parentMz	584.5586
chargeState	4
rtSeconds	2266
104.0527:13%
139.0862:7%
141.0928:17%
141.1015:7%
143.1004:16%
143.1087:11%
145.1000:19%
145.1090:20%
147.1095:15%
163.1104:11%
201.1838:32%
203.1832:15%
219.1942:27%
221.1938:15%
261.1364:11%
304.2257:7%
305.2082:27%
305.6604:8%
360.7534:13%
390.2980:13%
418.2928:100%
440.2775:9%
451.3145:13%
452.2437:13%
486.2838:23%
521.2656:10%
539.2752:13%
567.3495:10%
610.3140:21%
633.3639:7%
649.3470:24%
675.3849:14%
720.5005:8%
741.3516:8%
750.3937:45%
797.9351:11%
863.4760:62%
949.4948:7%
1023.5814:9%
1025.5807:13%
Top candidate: (+304.21)-M(+15.99)SAMSSATDNAIDLRK(+304.21)
Probability: 99%
Modifications: an iTRAQ 8-plex tag on the N-terminus, oxidation on M1 and an iTRAQ 8-plex tag on K16
Precursor mass error: -3.4 ppm
Bonds covered: 8 of 15
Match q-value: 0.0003
Observed mass: 2334.205 Da
Order not shown by the fragments: S5-A7, T8-D9, N10-D13, L14-R15
Annotation: [(451.31, "y1"), (720.50, "y3"), (360.75, "y3^2+"), (567.35, "y7^2+"), (675.38, "y9^2+"), (797.94, "y12^2+"), (452.24, "b1"), (539.28, "b2"), (610.31, "b3"), (741.35, "b4"), (521.27, "b2-18"), (104.05, "imm. M")]

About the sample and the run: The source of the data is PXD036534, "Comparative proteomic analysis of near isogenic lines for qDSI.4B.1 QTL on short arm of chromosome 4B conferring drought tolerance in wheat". Species sampled: Triticum aestivum. Sample details: strain: near-isogenic line pair qDSI.4B.1-8; material: flag leaf; time: 7 days after anthesis; fraction: 8. Protein digestion was performed with trypsin. The spectra were recorded on Q Exactive HF.